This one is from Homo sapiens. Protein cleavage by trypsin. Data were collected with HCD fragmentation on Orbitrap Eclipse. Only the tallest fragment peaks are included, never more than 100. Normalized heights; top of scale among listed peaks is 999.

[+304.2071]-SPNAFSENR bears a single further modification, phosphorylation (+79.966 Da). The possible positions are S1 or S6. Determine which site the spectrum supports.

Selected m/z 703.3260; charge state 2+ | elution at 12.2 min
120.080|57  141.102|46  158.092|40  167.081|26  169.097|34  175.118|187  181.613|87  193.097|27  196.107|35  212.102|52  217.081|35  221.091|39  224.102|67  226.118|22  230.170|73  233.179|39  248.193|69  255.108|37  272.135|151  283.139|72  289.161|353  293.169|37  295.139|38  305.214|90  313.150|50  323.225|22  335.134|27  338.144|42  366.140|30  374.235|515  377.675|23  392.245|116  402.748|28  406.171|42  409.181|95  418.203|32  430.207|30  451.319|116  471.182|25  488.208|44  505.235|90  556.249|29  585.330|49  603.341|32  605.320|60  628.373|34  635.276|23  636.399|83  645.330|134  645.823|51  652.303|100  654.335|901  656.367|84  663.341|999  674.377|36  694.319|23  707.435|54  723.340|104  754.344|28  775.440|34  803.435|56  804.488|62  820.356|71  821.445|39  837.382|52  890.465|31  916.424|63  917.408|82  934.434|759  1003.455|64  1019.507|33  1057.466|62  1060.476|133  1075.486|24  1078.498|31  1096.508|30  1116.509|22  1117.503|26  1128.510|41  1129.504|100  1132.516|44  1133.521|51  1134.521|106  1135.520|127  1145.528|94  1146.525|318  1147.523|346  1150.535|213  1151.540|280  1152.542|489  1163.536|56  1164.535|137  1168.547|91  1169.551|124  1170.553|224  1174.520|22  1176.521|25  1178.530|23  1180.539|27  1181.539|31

Ion(s) y5 at 652.303, y6 at 723.340 and y8 at 934.434: match for S1, no match for S6. The modification is assigned to S1: [+304.2071]-S[+79.9663]PNAFSENR.

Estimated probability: 0.99
Peak assignments: {"654.335": "precursor-H3PO4++", "934.434": "y8", "289.161": "y2", "175.118": "y1", "272.135": "y2-NH3", "723.340": "y6", "652.303": "y5", "305.214": "cleaved tag", "505.235": "y4", "656.367": "b4-H3PO4", "917.408": "y8-NH3", "283.139": "int. PNA", "820.356": "y7-NH3", "916.424": "y8-H2O", "120.080": "imm(F)", "803.435": "b5-H3PO4", "837.382": "y7", "585.330": "b3-H3PO4", "488.208": "y4-NH3", "158.092": "y1-NH3", "1019.507": "b7-H3PO4", "418.203": "y3", "890.465": "b6-H3PO4", "430.207": "int. PNAF", "754.344": "b4", "635.276": "y5-NH3", "694.319": "precursor-H2O++"}